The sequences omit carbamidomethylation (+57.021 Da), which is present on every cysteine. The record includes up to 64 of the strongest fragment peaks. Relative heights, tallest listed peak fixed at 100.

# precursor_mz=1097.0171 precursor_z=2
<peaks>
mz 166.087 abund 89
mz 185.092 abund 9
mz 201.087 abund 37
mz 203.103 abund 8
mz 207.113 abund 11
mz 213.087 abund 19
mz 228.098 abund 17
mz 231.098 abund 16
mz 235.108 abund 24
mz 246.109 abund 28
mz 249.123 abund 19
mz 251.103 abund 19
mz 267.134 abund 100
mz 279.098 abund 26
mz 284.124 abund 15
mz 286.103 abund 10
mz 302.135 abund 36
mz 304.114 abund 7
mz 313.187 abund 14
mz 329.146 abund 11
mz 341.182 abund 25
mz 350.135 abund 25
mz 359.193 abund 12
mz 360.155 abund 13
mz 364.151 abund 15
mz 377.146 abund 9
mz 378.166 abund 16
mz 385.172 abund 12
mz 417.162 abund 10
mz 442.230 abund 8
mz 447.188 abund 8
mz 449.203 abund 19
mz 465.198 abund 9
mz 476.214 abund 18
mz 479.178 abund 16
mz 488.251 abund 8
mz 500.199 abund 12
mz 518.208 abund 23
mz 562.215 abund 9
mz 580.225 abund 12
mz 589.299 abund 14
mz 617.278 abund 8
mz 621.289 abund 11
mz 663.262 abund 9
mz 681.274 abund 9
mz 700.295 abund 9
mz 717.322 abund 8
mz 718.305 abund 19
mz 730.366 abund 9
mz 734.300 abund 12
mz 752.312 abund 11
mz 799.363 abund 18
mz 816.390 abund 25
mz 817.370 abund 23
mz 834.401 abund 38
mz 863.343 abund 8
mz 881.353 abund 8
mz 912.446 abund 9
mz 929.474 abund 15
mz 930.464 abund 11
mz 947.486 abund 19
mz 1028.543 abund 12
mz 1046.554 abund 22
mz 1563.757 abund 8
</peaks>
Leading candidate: SGTIFDNVLVTDSVDYAETF (0.90)
Modified residues: none
Formula: C98H145N21O36
Monoisotopic mass: 2192.0161 Da
Bonds covered: 9 of 19
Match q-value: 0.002
Specificity: one end was not made by the enzyme
Stretches of unproven order: S1-T3, F5-D6, N7-V8, T11-D15, Y16-E18
Explained peaks: y2 at 267.134 | y1 at 166.087 | b8 at 834.401 | int AE at 201.087 | int DSV at 302.135 | b3 at 246.109 | int DY at 279.098 | b4-H2O at 341.182 | int DYA at 350.135 | b8-H2O at 816.390 | int YA at 235.108 | b8-NH3 at 817.370 | b10 at 1046.554 | int ET-H2O at 213.087 | y2-H2O at 249.123 | int DY-CO at 251.103 | b9 at 947.486 | y4-H2O at 449.203 | b7-NH3 at 718.305 | int FDNV at 476.214 | b3-H2O at 228.098 | y3-H2O at 378.166 | int ET at 231.098 | int DYAE at 479.178 | int YAE at 364.151 | int DSV-H2O at 284.124 | b9-H2O at 929.474 | b10-H2O at 1028.543 | b4 at 359.193 | int DNV at 329.146 | b6 at 621.289 | b9-NH3 at 930.464 | int YA-CO at 207.113 | int TDS-H2O at 286.103 | int DSVD at 417.162 | int SVDY at 465.198 | int FDN at 377.146 | b5-H2O at 488.251 | b7-H2O at 717.322 | int ET-CO at 203.103 | int DNVL at 442.230 | b15 at 1563.757 | int TDS at 304.114

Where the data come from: The sample was digested using trypsin. The instrument used was Q Exactive.